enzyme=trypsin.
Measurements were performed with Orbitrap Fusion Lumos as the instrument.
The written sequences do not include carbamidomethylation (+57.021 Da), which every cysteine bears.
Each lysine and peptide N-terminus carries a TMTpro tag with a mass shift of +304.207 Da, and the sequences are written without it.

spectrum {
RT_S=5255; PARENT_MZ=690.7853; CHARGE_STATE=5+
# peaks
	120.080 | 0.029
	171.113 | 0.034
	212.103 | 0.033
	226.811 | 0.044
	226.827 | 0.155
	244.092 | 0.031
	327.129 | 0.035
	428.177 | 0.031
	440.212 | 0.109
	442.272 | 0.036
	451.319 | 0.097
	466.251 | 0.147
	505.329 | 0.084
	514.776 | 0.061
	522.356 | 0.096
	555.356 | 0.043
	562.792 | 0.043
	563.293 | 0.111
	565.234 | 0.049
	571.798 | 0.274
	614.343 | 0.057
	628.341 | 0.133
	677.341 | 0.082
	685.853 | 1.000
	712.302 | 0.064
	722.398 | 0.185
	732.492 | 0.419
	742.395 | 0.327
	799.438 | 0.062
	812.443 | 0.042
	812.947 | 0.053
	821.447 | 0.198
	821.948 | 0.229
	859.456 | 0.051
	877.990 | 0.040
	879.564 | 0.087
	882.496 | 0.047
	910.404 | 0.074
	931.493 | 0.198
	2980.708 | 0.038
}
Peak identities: y1 +K at 451.319 | y2 +A at 522.356 | y4 +PL at 732.492 | y5 +F at 879.564 | y10^2+ at 722.398 | y12^2+ +PT at 821.447 | y13^2+ +I at 877.990 | b1 +H at 442.272 | b2 +L at 555.356 | b5 +FND at 931.493 | b5^2+ at 466.251 | b6^2+ +P at 514.776 | b7^2+ +N at 571.798 | b8^2+ +I at 628.341 | b9^2+ +D at 685.853 | b10^2+ +L at 742.395 | y2-NH3 at 505.329 | y12-H2O^2+ at 812.443 | b4-NH3 at 799.438 | b7-H2O^2+ at 562.792 | b9-NH3^2+ at 677.341 | internal PN at 212.103 | internal NDP at 327.129 | internal TPND at 428.177 | internal DPNI at 440.212 | internal PNDTH at 565.234 | internal PNDTHF at 712.302 | F immonium at 120.080 | y12-H2O^2+ isotope at 812.947 | y12^2+ isotope at 821.948
ID: HLFNDPNIDLIVIPTPNDTHFPLAK
Conf.: 99%
Mods: only the fixed ones; Calculated monoisotopic mass: 3448.9004 Da; Measured neutral mass: 3448.890 Da; Residues whose order the peaks leave open: F3-D5, I11-V12, P14-T15, P16-H20, P22-L23